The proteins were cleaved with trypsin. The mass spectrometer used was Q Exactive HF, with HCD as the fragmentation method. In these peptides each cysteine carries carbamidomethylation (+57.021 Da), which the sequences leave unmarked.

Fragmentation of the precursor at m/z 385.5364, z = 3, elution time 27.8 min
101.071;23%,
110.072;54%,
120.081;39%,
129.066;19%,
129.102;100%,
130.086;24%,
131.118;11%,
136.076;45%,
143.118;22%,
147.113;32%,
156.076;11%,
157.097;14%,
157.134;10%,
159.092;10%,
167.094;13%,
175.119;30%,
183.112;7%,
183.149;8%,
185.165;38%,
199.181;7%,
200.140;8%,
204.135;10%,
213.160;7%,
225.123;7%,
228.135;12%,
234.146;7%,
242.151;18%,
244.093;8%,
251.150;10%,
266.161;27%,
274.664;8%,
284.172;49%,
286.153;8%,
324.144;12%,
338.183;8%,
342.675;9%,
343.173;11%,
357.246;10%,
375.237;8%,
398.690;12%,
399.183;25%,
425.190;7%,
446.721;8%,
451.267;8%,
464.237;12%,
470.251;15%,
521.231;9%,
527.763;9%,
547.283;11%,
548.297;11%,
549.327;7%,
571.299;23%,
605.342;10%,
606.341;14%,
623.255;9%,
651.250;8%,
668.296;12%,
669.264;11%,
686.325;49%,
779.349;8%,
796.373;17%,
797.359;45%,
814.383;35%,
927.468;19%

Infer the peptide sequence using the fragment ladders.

The precursor at m/z 385.5364 with charge 3+ has a neutral mass of 1153.587 Da.

Take water plus a proton (19.018) as the start and read the y series from the C-terminus:
y1 147.113: +128.095 = K
y2 284.172: +137.059 = H
y3 470.251: +186.079 = W
y4 571.299: +101.048 = T
y5 686.325: +115.026 = D
y6 814.383: +128.058 = Q
y7 927.468: +113.085 = L/I
MH+ minus the last y ion: 227.13 = a gap that could be A + R, or L/I + N, or Q + V

b ions: N-terminus first, starting mass one proton (1.007):
b ion 129.066: +128.059 = a gap that could be Q, or A + G
b ion 228.135: +99.069 = V

Result: <128.059>VLQDTWHK, incomplete where a mass is shown. L = Leu or Ile.

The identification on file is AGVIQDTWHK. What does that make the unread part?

Gap 128.059 -> AG (128.059)
The peptide's calculated mass is 1153.588 Da.

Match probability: 99%
Ion assignments: a2 = 101.07, imm(H) = 110.07, b2 = 129.07, y1-H2O = 129.10, y1-NH3 = 130.09, y1 = 147.11, int(GV) = 157.10, imm(W) = 159.09, int(VI-CO) = 185.17, a3 = 200.14, int(VI) = 213.16, b3 = 228.14, int(IQ) = 242.15, int(QD) = 244.09, y2-H2O = 266.16, y2 = 284.17, y4(2+) = 286.15, int(WH) = 324.14, y6-H2O(2+) = 398.69, y6-NH3(2+) = 399.18, int(TWH) = 425.19, b5-H2O = 451.27, y7(2+) = 464.24, y3 = 470.25, y4 = 571.30, y5 = 686.33, y6-H2O = 796.37, y6-NH3 = 797.36, y6 = 814.38, y7 = 927.47